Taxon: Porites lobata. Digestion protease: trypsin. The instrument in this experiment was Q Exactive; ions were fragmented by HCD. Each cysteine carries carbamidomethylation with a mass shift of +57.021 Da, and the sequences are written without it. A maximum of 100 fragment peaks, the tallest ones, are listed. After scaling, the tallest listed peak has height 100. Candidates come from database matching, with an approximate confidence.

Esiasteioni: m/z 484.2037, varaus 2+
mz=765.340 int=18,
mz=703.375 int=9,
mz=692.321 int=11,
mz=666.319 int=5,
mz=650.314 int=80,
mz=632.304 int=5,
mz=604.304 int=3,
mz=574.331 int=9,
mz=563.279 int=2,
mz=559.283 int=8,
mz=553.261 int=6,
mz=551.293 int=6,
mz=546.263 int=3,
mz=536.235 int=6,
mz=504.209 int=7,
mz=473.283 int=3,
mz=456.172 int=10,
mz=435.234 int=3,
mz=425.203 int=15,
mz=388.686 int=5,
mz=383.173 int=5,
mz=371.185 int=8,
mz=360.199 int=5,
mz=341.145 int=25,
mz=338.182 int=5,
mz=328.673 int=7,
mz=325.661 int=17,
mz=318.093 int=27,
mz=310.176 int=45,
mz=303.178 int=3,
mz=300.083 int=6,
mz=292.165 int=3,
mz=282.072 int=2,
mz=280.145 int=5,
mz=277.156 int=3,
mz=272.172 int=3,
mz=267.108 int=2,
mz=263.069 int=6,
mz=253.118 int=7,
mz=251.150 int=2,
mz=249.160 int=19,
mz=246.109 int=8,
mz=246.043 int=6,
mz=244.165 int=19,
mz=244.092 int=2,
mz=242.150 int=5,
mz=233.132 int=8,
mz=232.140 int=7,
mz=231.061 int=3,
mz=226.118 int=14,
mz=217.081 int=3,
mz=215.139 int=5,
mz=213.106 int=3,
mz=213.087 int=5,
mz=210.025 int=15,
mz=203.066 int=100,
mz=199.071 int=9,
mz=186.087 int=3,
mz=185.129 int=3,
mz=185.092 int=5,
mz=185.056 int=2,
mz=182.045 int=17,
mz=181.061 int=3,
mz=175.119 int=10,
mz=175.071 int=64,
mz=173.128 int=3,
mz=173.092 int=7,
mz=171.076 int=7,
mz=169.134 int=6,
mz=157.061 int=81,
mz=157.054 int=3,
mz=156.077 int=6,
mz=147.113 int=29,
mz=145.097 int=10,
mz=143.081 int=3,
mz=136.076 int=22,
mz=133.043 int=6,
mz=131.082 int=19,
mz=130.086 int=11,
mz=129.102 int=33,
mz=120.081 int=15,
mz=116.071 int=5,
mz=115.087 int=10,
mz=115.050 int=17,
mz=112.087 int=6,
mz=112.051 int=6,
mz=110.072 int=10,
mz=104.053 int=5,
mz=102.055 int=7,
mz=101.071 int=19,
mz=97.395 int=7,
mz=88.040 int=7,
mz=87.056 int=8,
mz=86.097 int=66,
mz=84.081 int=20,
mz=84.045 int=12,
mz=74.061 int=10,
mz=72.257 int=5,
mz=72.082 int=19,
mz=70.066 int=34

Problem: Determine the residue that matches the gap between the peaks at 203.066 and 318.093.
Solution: The step is 115.027; aspartate (D) has residue mass 115.027 and matches it.

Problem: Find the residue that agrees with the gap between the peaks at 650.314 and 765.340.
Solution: The two peaks differ by 115.026; this matches aspartate (D), residue mass 115.027.

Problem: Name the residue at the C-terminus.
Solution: K, that is, lysine.

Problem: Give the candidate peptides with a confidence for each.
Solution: SDDPQDYK
Confidence: confident, 99%

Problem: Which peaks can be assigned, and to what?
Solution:
immonium P: 70.07
immonium Q-NH3: 84.05
immonium K-NH3: 84.08
immonium D: 88.04
immonium Q: 101.07
y1-H2O: 129.10
y1-NH3: 130.09
immonium Y: 136.08
y1: 147.11
a2: 175.07
b2-H2O: 185.06
b2: 203.07
y2-H2O: 292.17
b3-H2O: 300.08
y2: 310.18
b3: 318.09
y5²⁺: 325.66
internal DPQ: 341.15
y6²⁺: 383.17
y3: 425.20
internal DDPQ: 456.17
internal PQDY: 504.21
y4-NH3: 536.24
y4: 553.26
y5-H2O: 632.30
y5: 650.31
y6: 765.34

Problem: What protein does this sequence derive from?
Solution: kynurenine--oxoglutarate transaminase (PLOB_00017077, A0ABN8R8C9), residues 401 to 408.

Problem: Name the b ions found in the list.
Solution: b2 and b3.

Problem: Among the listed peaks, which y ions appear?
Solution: y1, y2, y3, y4, y5 and y6.

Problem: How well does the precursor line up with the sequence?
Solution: The calculated value is m/z 484.2038, and the resulting error is -0.2 ppm.